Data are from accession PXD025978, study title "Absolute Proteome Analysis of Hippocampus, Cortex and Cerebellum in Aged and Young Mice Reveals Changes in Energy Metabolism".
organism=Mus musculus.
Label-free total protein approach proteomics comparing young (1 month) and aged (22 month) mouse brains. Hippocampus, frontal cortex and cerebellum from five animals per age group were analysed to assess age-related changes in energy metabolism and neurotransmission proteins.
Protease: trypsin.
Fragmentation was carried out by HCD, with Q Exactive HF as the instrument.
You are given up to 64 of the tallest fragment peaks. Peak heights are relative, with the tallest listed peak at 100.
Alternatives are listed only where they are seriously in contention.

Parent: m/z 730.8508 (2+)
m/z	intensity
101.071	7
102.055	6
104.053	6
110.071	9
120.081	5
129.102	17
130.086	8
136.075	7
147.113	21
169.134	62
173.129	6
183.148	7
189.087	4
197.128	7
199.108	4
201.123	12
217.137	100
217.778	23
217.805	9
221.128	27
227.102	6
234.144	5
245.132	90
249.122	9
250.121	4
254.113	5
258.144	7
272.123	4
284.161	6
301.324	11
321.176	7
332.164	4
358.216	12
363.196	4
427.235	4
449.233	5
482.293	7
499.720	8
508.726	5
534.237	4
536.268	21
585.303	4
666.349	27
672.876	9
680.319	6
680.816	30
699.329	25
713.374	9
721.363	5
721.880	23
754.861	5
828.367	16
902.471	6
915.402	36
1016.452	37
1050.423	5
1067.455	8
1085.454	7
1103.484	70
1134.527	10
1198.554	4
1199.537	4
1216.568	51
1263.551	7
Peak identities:
imm(Q): 101.071
imm(E): 102.055
imm(M): 104.053
y1-H2O: 129.102
y1-NH3: 130.086
imm(Y): 136.075
y1: 147.113
internal LS-CO: 173.129
internal ST: 189.087
internal LS: 201.123
a2: 217.137
y2: 234.144
b2: 245.132
y3: 321.176
internal MLS: 332.164
b3: 358.216
b4-H2O: 427.235
y4: 449.233
y9-H2O^2: 499.720
y9^2: 508.726
y5: 536.268
y6: 699.329
y7: 828.367
y8: 915.402
y9: 1016.452
y10: 1103.484
y11-H2O: 1198.554
y11-NH3: 1199.537
y11: 1216.568
Hits:
#1 LMLSTSEYSQSSK: 99%
Mods: none; Theoretical neutral mass: 1459.6865 Da; Mass error: +0.4 ppm; Share of listed intensity explained: 61%; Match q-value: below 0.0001; Precursor neutral mass: 1459.687 Da; Order taken from the database: L1-M2